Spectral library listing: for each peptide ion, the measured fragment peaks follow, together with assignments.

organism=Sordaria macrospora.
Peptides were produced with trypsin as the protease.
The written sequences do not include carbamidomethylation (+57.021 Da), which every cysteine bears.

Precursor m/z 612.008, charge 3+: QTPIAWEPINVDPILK
126.4822,3; 129.1025,3 y1-H2O
130.0649,24; 130.0866,5 y1-NH3
136.0755,2; 140.0707,7
147.1131,10 y1; 159.0914,23 imm. W
170.0600,3; 183.1489,74 int. PI-CO
184.1073,2; 185.0916,8
187.0867,5; 187.1063,2
209.0921,2; 211.1439,28 int. PI
212.1031,8 b2-H2O; 213.0865,6 b2-NH3
214.1180,4 int. NV; 228.1347,2 int. IN
230.1137,8 b2; 242.1500,5
242.1860,2 y2-H2O; 258.1248,11 int. AW
260.1968,19 y2; 274.1028,2
282.1810,22 int. PIA; 288.1336,2 int. WE-CO
292.1295,3; 299.1022,3
301.8436,2; 302.1335,2
310.1383,6 b3-NH3; 316.1287,3 int. WE
324.2290,9 int. PIL; 325.1865,15 int. PIN
326.1722,8 int. DPI; 329.1453,4 int. NVD
351.2056,2; 365.2186,2
373.2796,2 y3; 377.2230,2
387.1658,3 int. AWE; 395.2288,7
403.2291,7; 404.7022,2
422.2395,7 b4-H2O; 423.2246,9 b4-NH3
424.2613,4; 426.1998,4 int. NVDP
440.2573,9; 468.2575,13 int. PIAW
470.3335,90 y4; 493.2756,19 b5-H2O
494.2557,13 b5-NH3; 511.2880,17 b5
515.2434,3; 522.2543,3
539.2823,24 int. PINVD; 551.2932,2
565.3329,9; 569.3062,5
579.2905,2; 585.3601,23 y5
596.3115,2; 597.3038,22 int. PIAWE
616.2668,2; 628.3281,3
635.3535,3; 651.3560,3
652.3583,9; 664.4019,9
669.3653,2; 679.3544,24 b6-H2O
680.3373,9 b6-NH3; 684.4301,18 y6
697.3593,14; 725.3635,2
749.4136,4; 777.4834,2
780.3992,2; 781.4354,9
790.3861,2; 798.4720,100 y7
807.2354,2; 808.4001,36 b7-H2O
825.4149,2; 826.4113,22 b7
862.4956,3; 892.5128,13
911.5547,19 y8; 912.5396,2
922.5100,3; 924.5048,2
991.5676,3; 1008.6075,76 y9
1078.6085,4; 1119.6445,3 y10-H2O
1137.6506,3 y10; 1453.1328,2
How sure: near certain, 99%

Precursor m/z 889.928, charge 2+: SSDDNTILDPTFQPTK
129.1021,4 y1-H2O; 130.0864,2 y1-NH3
136.0755,3; 147.0763,2 a2
147.1125,5 y1; 157.0611,2 b2-H2O
159.0915,2; 171.1134,2 int. PT-CO
173.1283,4; 175.0711,5 b2
196.3274,2; 199.1070,4 int. PT
201.1239,4; 216.0976,3 int. NT
231.0601,1 int. DD; 248.1602,3 y2
258.1436,1; 272.0870,5 b3-H2O
290.0973,3 b3; 313.1140,3 int. DNT-H2O
316.1487,1; 318.0944,3 int. SDD
327.2027,3 y3-H2O; 331.1245,2 int. DNT
344.1435,1; 345.1036,3 int. DDN
345.2131,40 y3; 363.2003,1
387.1140,2 b4-H2O; 405.1248,6 b4
428.1423,5; 431.1762,4
432.1362,1 int. SDDN; 446.1490,4 int. DDNT
455.2628,7 y4-H2O; 456.2470,10 y4-NH3
473.2711,5 y4; 474.2300,13
484.1330,2; 501.1555,2 b5-H2O
502.1384,2 b5-NH3; 510.2546,3
514.2189,2; 515.1706,2
519.1667,4 b5; 539.1725,1
541.2300,1; 549.1576,1
557.1816,4; 566.1816,1
567.1677,8; 584.1945,7
585.1848,16; 589.2639,6
602.2050,11 b6-H2O; 603.1964,13
604.1885,3; 620.2159,10 b6
620.3373,7 y5; 670.2656,8
680.2536,3; 681.3201,1
687.2855,2; 688.2800,10
697.2766,4; 698.2660,10
702.3463,7; 715.2931,8 b7-H2O
715.4183,1; 716.2783,15 b7-NH3
721.3827,2 y6; 733.3005,4 b7
783.3480,1; 795.3723,6
800.4260,3 y7-H2O; 801.4188,4 y7-NH3
811.3473,2; 815.4246,3
818.4396,100 y7; 828.3761,2 b8-H2O
829.3668,3; 830.3527,1
871.4282,1; 908.4534,5
916.4575,3; 917.4476,3
933.4675,35 y8; 944.3943,2
962.4266,1; 979.4840,10
1046.5519,49 y9; 1050.5171,5
1121.5469,4; 1159.6376,19 y10
1160.6406,19 y10 isotope; 1236.5829,6
1260.6666,4; 1261.6909,13
1310.4768,2; 1375.7227,4
How sure: near certain, 99%

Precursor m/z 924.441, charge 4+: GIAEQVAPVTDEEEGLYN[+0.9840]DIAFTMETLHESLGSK
258.1089,3 int. EQ; 259.0914,4 int. EE
279.1326,3; 291.1660,8 y3
298.1751,4 int. PVT; 300.1552,3 int. EGL
316.1495,2 int. VTD; 329.1451,8 int. AEQ
339.1663,3; 344.1458,6 int. N[+0.9840]DI
346.1240,3 int. TDE; 371.1916,4 b4
381.2129,3; 394.1241,10 int. YN[+0.9840]D
404.2502,3 y4; 413.2023,9 int. PVTD
415.1811,7 int. N[+0.9840]DIA; 423.1992,2
428.2158,3 int. AEQV; 452.2498,7
479.2140,5; 491.2825,8 y5
499.2513,7 b5; 507.2073,4 int. LYN[+0.9840]D
523.2882,3; 542.2429,7 int. PVTDE
556.2709,6; 562.2491,3
570.3025,3; 578.2452,3
580.3125,3 b6-H2O; 581.3015,3 b6-NH3
598.3206,14 b6; 604.2090,3
613.2795,3; 620.3253,9 y6
624.3386,3; 641.3605,4 a7
645.2843,2; 651.3484,3 b7-H2O
652.3381,4 b7-NH3; 669.3547,23 b7
671.2838,12 int. PVTDEE; 742.3236,5
757.3859,20 y7; 776.3763,3
793.3663,6; 800.3301,13
839.9124,3; 842.3758,3
857.3525,15; 863.4478,7
865.4809,7 b9; 870.4751,5 y8
871.3318,3; 928.3904,5
938.9446,3 y17-NH3²⁺; 939.4292,3
942.4313,4; 969.4614,4
970.4391,5; 971.5171,15 y9
987.5068,3; 1027.4629,3
1029.9814,2; 1041.4764,5
1063.5779,4; 1100.5574,17 y10
1114.0488,5; 1115.5103,2
1162.6342,3; 1169.5151,3
1179.0630,4; 1210.5679,3
1231.5962,22 y11; 1314.6218,3 y12-H2O
1332.6379,23 y12; 1333.6509,28 y12 isotope
1339.6177,3; 1463.7095,5
1479.7115,35 y13; 1525.7085,7 b15
1526.6855,6; 1550.7496,34 y14
1552.7406,6; 1663.8265,17 y15
1778.8644,10 y16; 1847.8466,3
1893.8969,66 y17; 1894.8711,4
2038.9347,10 y18-H2O; 2056.9482,100 y18
2171.0364,8; 2227.0557,26 y20
2339.0469,4 y21-NH3; 2614.1943,3 y23
2830.1987,6; 3009.3691,3 y27-NH3
3026.3831,13 y27; 3097.3872,4 y28
How sure: very likely, 95%